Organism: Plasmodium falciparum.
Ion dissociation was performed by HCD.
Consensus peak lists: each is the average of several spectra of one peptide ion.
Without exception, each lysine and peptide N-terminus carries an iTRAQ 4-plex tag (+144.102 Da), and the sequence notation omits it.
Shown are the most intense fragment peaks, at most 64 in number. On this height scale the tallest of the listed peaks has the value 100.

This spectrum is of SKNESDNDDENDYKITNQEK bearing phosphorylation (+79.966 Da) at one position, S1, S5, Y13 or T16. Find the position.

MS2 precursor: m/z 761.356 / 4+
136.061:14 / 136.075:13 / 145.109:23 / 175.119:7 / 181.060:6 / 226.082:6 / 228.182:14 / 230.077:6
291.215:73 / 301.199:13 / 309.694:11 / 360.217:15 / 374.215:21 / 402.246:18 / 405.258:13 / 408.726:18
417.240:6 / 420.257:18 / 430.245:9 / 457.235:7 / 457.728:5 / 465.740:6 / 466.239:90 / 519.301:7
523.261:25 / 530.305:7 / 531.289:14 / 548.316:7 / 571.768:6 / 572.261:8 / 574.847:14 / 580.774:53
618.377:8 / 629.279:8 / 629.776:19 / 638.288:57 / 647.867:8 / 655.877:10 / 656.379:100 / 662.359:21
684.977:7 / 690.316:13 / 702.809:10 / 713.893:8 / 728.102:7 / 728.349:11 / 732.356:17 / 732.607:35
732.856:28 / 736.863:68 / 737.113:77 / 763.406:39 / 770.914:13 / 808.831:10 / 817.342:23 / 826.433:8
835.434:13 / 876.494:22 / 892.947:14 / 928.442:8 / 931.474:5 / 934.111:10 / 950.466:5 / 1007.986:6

The modification is on S5: SKNES[Phospho]DNDDENDYKITNQEK. Judged by b3^2+ at 309.694, b4^2+ at 374.215 and b3 at 618.377, the fit is to S5 and not to S1. The assignment to S5 agrees with y8^2+ at 656.379, y10^2+ at 770.914 and y12^2+ at 892.947, while the assignment to Y13 does not. ion(s): y8^2+ at 656.379, y5 at 763.406 and y6 at 876.494 | fits: S5 | does not fit: T16.

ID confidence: firm
Fragment ions: imm Y 136.075, cleaved tag 145.109, int DN 230.077, y1 291.215, b3^2+ 309.694, b4^2+ 374.215, y2-18 402.246, b5-98^2+ 408.726, y2 420.257, int ITNQ 457.235, b6-98^2+ 466.239, b7-98^2+ 523.261, y3-18 530.305, y3-17 531.289, y3 548.316, y7^2+ 574.847, b8-98^2+ 580.774, b3 618.377, b9-98^2+ 638.288, y8-17^2+ 647.867, y8^2+ 656.379, y4 662.359, b10-98^2+ 702.809, y9^2+ 713.893, p-98^4+ 736.863, p-98^4+ 13C 737.113, y5 763.406, y10^2+ 770.914, b12-98^2+ 817.342, y11-18^2+ 826.433, y11^2+ 835.434, y6 876.494, y12^2+ 892.947, b6-98 931.474, y13^2+ 950.466